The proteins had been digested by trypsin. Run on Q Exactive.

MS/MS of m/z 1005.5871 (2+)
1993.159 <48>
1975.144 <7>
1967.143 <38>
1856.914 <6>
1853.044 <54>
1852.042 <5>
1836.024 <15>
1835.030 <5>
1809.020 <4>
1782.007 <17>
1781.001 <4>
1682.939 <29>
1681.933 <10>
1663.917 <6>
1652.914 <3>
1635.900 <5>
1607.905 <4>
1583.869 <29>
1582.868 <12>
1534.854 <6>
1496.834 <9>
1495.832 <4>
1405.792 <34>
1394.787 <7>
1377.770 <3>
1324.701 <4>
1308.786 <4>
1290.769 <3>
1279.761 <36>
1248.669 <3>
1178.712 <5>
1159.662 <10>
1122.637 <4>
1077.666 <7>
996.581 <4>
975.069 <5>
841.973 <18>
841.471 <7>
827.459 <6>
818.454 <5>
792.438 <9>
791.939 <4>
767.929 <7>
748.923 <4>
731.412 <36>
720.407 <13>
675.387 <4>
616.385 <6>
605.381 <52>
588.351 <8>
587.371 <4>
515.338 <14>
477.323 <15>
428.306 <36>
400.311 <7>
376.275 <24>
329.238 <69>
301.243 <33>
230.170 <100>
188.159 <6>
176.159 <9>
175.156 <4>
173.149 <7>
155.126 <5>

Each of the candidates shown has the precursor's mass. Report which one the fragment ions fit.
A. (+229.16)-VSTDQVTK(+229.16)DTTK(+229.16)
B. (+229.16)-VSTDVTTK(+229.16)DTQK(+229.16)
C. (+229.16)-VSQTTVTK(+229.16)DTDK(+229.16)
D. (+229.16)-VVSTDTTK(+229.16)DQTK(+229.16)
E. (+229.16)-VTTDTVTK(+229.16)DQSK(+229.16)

Select D ((+229.16)-VVSTDTTK(+229.16)DQTK(+229.16)). Looking at matched b and y ions, we get 5 for A, 12 for B, 4 for C, 20 for D and 4 for E.

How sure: 99%
Identified fragments: 230.170 = cleaved tag, 329.238 = b1+, 605.381 = y3+, 1279.761 = y7+, 428.306 = b2+, 731.412 = b5+, 1405.792 = b9+, 301.243 = a1+, 376.275 = y1+, 477.323 = y2+, 515.338 = b3+, 720.407 = y4+, 1582.868 = y10+, 1681.933 = y11+, 588.351 = y3-NH3+, 1394.787 = y8+, 1077.666 = y5+, 400.311 = a2+, 841.471 = y11++, 1663.917 = y11-H2O+, 616.385 = b4+, 1178.712 = y6+, 1495.832 = y9+, 996.581 = parent-H2O++, 675.387 = internal-DTTK(+229.16), 587.371 = y3-H2O+, 791.939 = y10++, 1377.770 = y8-NH3+, 1290.769 = b8+